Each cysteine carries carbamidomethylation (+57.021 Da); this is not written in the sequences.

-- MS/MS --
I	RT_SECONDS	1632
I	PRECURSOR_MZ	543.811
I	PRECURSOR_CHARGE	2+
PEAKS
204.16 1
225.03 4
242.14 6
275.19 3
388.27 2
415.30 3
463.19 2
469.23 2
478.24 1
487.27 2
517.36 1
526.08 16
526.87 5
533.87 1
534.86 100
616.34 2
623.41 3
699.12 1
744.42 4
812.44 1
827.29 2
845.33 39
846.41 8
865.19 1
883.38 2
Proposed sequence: LQTQEVLAGK
Match probability: 0.99
Modifications: none; Molecular formula: C47H83N13O16; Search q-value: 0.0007; Observed mass: 1085.607 Da
Peak assignments:
ion	m/z
p-H2O(2+)	534.86
y8	845.33
y8 iso1	846.41
b2	242.14
b2-NH3	225.03
y7	744.42
y3	275.19
y4	388.27
y6	616.34
y2	204.16
b7	812.44

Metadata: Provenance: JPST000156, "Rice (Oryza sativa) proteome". Organism(s): Oryza sativa. Tryptic digests of cultured rice cell proteins, optionally fractionated by SCX or IEF; nanoLC-MS/MS on an LTQ Orbitrap hybrid ion trap-orbitrap. Recorded for this sample: material: undifferentiated cultured cells; extract: tryptic digest; fraction: SCX flow-through. Digestion: trypsin. The peptide ions were fragmented by CID; the mass spectrometer was LTQ Orbitrap. Fragment m/z values are accurate only to about 0.5.